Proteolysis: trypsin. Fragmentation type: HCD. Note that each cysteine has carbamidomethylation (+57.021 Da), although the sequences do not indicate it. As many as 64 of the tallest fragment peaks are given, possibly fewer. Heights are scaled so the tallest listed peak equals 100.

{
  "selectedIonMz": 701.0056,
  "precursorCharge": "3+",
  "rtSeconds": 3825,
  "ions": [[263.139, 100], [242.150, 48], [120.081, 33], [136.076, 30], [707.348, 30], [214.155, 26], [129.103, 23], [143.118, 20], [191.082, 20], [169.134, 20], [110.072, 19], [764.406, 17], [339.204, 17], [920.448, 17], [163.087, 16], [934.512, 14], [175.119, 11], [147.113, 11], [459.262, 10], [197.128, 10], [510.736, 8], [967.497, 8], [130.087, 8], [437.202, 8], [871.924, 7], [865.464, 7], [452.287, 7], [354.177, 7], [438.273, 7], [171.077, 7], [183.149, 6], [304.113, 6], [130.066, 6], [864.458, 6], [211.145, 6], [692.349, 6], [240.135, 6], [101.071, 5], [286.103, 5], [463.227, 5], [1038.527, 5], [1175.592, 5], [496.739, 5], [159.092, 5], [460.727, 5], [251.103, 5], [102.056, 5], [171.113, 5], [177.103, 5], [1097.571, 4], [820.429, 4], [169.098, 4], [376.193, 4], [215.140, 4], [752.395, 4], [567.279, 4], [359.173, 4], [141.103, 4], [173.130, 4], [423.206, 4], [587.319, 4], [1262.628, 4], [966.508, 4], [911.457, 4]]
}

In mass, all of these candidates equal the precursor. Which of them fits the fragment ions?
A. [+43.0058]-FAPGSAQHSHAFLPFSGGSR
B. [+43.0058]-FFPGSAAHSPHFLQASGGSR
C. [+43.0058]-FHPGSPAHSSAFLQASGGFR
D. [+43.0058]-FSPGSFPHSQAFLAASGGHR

A
Matched b and y ions stand at 13 for A, 5 for B, 2 for C and 2 for D.

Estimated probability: 0.99
Peak assignments: 101.071 [imm(Q)] | 110.072 [imm(H)] | 120.081 [imm(F)] | 163.087 [a1] | 175.119 [y1] | 191.082 [b1] | 354.177 [y7^2] | 359.173 [b3] | 376.193 [y4] | 463.227 [y5] | 707.348 [y7] | 820.429 [y8] | 871.924 [y17^2] | 911.457 [y18-H2O^2] | 967.497 [y9] | 1038.527 [y10] | 1175.592 [y11] | 1262.628 [y12]